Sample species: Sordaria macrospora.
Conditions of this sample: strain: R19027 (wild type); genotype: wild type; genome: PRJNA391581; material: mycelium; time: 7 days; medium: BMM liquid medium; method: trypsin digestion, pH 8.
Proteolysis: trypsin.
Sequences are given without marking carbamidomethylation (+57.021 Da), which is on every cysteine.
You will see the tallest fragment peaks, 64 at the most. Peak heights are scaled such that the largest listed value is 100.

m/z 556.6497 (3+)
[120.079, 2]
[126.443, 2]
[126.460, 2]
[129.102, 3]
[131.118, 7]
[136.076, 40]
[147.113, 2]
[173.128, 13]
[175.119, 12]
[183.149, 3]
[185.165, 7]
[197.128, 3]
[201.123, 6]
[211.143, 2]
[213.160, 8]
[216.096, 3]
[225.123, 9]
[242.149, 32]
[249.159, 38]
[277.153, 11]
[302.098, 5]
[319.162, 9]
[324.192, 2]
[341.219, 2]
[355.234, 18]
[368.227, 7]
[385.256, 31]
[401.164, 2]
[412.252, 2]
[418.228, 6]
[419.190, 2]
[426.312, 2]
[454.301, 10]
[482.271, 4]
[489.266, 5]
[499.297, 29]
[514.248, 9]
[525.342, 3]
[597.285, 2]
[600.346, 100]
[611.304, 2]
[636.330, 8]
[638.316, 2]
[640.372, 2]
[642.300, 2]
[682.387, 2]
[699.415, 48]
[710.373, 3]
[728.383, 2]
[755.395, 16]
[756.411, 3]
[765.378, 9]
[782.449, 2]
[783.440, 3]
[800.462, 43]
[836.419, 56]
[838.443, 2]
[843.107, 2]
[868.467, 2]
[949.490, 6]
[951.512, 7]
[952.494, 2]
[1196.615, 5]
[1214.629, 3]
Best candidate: IQLVADDLTVTNPIR
Confidence: 0.99
Precursor error: +1.1 ppm
Share of listed intensity explained: 64%
Taxon: Sordaria macrospora
Residues whose order the peaks leave open: I1-Q2, P13-I14
Fragment annotation:
- 173.128: TV-CO internal
- 175.119: y1
- 183.149: PI-CO internal
- 185.165: LV-CO internal
- 201.123: TV internal
- 211.143: PI internal
- 213.160: LV internal
- 216.096: TN internal
- 225.123: b2-NH3
- 242.149: b2
- 302.098: ADD internal
- 341.219: QLV internal
- 355.234: b3
- 368.227: y3-NH3
- 385.256: y3
- 401.164: VADD internal
- 412.252: QLVA internal
- 454.301: b4
- 482.271: y4-NH3
- 499.297: y4
- 525.342: b5
- 600.346: y5
- 640.372: b6
- 682.387: y6-NH3
- 699.415: y6
- 755.395: b7
- 782.449: y7-H2O
- 783.440: y7-NH3
- 800.462: y7
- 951.512: b9-H2O
- 952.494: b9-NH3
- 1196.615: y11-H2O
- 1214.629: y11